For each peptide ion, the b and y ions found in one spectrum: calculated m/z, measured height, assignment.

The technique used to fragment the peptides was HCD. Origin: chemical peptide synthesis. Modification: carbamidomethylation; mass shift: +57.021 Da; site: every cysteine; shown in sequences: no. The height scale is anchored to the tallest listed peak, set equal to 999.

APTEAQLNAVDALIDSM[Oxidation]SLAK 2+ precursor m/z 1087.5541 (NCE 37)
1181.580,80 b12
1179.593,110 y11
1064.566,94 y10
896.447,86 b9
880.444,195 y8
825.410,112 b8
767.360,253 y7
711.367,94 b7
652.333,328 y6
598.283,382 b6
565.301,133 y5
470.225,375 b5
418.266,337 y4
399.187,999 b4
331.234,151 y3
270.145,351 b3
218.150,299 y2
169.097,412 b2
147.113,190 y1

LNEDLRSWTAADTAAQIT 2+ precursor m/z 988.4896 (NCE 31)
1743.830,146 b16
1615.771,456 b15
1544.734,326 b14
1504.775,26 y14
1473.697,220 b13
1391.691,43 y13
1372.649,679 b12
1257.622,635 b11
1186.585,595 b10
1115.548,395 b9
1014.500,411 b8
928.961,210 b17^2
872.418,153 b16^2
828.421,152 b7
808.389,313 b15^2
790.394,36 y8
772.871,399 b14^2
741.389,336 b6
737.352,999 b13^2
686.828,571 b12^2
629.315,324 b11^2
593.796,187 b10^2
585.288,130 b5
472.204,116 b4
432.245,49 y4
361.208,176 y3
357.177,93 b3
233.150,289 y2
228.134,253 b2
120.066,185 y1

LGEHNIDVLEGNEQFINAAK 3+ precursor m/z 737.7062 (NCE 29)
1220.591,144 y11
1177.585,89 b11
1120.563,165 b10
1091.548,271 y10
1034.526,138 y9
991.521,509 b9
920.484,252 y8
878.437,999 b8
791.441,355 y7
779.368,352 b7
710.839,127 b13^2
663.382,527 y6
589.296,64 b11^2
560.785,69 b10^2
551.257,116 b5
516.314,305 y5
496.264,65 b9^2
439.722,195 b8^2
403.230,474 y4
390.188,121 b7^2
300.155,57 b3
289.187,139 y3
218.150,345 y2
171.113,60 b2
147.113,645 y1

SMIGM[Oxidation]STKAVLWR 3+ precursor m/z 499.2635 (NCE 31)
960.562,177 y8
873.531,110 y7
772.483,109 y6
704.876,35 y12^2
644.388,310 y5
639.355,999 y11^2
582.813,782 y10^2
573.351,130 y4
554.303,97 y9^2
480.785,64 y8^2
474.282,123 y3
386.745,13 y6^2
361.198,72 y2
219.080,247 b2
175.119,130 y1

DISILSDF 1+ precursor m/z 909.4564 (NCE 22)
744.377,614 b7
629.350,480 b6
594.313,229 y5
542.318,999 b5
481.229,205 y4
429.234,605 b4
166.086,197 y1

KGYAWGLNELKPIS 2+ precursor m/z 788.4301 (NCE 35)
1260.674,147 b11
1227.673,10 y11
1156.636,16 y10
1132.579,225 b10
1019.495,230 b9
970.557,34 y9
890.452,108 b8
800.451,17 y7
776.409,181 b7
735.909,28 b13^2
686.408,13 y6
679.367,150 b12^2
663.325,88 b6
606.303,196 b5
557.366,26 y5
510.251,53 b9^2
444.282,161 y4
420.224,185 b4
349.187,85 b3
316.187,999 y3
219.134,199 y2
186.124,50 b2
106.050,11 y1

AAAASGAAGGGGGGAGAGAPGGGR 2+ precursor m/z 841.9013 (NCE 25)
1469.684,17 y21
1398.647,128 y20
1337.619,10 b20
1311.615,166 y19
1254.593,79 y18
1240.567,288 b19
1183.556,357 y17
1169.529,51 b18
1112.519,741 y16
1112.508,741 b17
1055.498,271 y15
1041.471,43 b16
998.476,181 y14
984.449,90 b15
941.455,140 y13
913.412,33 b14
884.433,107 y12
856.391,34 b13
827.412,81 y11
806.383,11 y23^2
799.369,43 b12
770.864,84 y22^2
770.390,58 y10
742.348,62 b11
735.346,114 y21^2
699.827,145 y20^2
699.353,192 y9
685.326,70 b10
656.311,79 y19^2
642.332,65 y8
628.305,92 b9
627.800,15 y18^2
592.282,33 y17^2
571.295,443 y7
571.283,443 b8
556.763,15 y16^2
528.253,7 y15^2
514.273,87 y6
500.246,278 b7
443.236,999 y5
429.209,151 b6
372.188,67 b5
346.183,22 y4
289.162,32 y3
285.156,93 b4
232.140,27 y2
214.119,97 b3
175.119,20 y1
143.081,18 b2